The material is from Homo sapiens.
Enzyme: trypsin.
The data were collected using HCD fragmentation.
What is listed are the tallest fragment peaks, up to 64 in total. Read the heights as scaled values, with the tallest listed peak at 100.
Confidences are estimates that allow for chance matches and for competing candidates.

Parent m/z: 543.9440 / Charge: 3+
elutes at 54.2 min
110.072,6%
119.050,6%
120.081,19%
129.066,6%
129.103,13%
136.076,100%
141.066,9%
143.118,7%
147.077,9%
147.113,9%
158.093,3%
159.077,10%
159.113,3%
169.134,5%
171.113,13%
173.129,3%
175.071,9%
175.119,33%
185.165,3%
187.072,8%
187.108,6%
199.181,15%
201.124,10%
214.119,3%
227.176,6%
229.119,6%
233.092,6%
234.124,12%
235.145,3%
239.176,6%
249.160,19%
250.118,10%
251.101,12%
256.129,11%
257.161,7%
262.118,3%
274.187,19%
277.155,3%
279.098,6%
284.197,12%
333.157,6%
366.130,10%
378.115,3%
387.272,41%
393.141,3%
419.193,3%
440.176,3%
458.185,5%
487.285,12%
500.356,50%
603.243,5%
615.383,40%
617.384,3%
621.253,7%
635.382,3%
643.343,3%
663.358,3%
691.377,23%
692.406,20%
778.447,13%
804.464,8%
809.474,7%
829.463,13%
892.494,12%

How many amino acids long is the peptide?
14 residues.

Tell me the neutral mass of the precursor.
Applying (m/z − 1.00728) × 3 yields 1628.810 Da.

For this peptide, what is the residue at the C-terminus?
That is arginine (R).

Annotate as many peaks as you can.
y1 +R (175.12) | y2 +V (274.19) | y3 +I (387.27) | y4 +I (500.36) | y5 +D (615.38) | y6 +Y (778.45) | y7 +N (892.49) | b2 +SS (175.07) | y1-NH3 (158.09) | y2-NH3 (257.16) | b3-H2O (256.13) | b5-H2O (458.19) | b6-H2O (621.25) | a2 (147.08) | int SV-CO (159.11) | int SV (187.11) | int II-CO (199.18) | int DI-CO (201.12) | int VN (214.12) | int II (227.18) | int DI (229.12) | int DY-CO (251.10) | int DY (279.10) | int SDY (366.13) | int NYD (393.14) | immonium Y (136.08)

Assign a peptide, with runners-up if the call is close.
SSVSDYVNYDIIVR
Assignment confidence: 99%

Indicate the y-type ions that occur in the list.
y1, y2, y3, y4, y5, y6 and y7.